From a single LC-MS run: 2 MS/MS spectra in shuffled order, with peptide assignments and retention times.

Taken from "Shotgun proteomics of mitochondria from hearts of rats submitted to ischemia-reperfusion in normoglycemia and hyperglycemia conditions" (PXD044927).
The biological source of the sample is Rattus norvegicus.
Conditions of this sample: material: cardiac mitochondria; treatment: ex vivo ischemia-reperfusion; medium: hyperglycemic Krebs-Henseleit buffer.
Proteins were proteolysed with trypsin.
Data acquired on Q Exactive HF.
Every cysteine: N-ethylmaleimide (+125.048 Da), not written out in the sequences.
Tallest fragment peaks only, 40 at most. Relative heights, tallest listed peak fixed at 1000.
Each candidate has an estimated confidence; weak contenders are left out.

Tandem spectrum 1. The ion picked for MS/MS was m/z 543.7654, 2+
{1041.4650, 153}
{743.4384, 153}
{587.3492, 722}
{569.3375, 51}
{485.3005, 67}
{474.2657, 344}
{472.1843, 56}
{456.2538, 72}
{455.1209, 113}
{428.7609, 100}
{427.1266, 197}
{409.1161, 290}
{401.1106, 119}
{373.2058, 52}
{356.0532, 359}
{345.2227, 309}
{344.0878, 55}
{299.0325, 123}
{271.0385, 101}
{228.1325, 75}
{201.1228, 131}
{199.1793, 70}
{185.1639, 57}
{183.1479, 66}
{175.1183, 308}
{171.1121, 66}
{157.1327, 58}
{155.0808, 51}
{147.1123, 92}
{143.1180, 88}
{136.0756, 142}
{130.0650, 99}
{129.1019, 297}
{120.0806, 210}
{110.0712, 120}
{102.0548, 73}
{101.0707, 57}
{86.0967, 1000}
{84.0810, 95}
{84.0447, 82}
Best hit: CN(deam)GVLEGIR, confident, 99%
Annotated peaks:
84.0447,immonium E-18
86.0967,immonium L/I
102.0548,immonium E
143.1180,int(GI-28)
171.1121,int(GI)
175.1183,y1
344.0878,b2
345.2227,y3
401.1106,b3
456.2538,y4-18
474.2657,y4
569.3375,y5-18
587.3492,y5
743.4384,y7
RT: 74.5 min

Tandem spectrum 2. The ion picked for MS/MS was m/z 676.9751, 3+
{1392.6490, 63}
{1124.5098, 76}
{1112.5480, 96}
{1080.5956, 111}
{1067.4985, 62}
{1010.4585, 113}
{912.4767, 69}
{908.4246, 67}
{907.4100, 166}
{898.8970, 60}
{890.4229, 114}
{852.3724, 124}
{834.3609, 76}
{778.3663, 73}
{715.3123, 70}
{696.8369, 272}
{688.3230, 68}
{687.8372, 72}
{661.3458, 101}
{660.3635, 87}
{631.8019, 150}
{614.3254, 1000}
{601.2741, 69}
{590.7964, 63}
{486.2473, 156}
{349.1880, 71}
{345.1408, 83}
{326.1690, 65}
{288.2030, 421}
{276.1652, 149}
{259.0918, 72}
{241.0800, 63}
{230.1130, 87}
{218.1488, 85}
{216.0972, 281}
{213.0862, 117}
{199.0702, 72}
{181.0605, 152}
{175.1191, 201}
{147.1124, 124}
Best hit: SQEEYPDLSKHNN(deam)HMAK, probable, 95%; alternatively SQEEYPDLSKHN(deam)NHMAK, unlikely, 5%
Annotated peaks for the first candidate:
147.1124,y1
199.0702,b2-17
216.0972,b2
218.1488,y2
326.1690,int(PDL)
345.1408,b3
349.1880,y3
486.2473,y4
590.7964,y10^2
601.2741,y5
687.8372,y12-18^2
688.3230,y12-17^2
696.8369,y12^2
715.3123,y6
778.3663,y13^2
852.3724,y7
898.8970,y15-17^2
907.4100,y15^2
1067.4985,y9
1392.6490,y12
RT: 16.0 min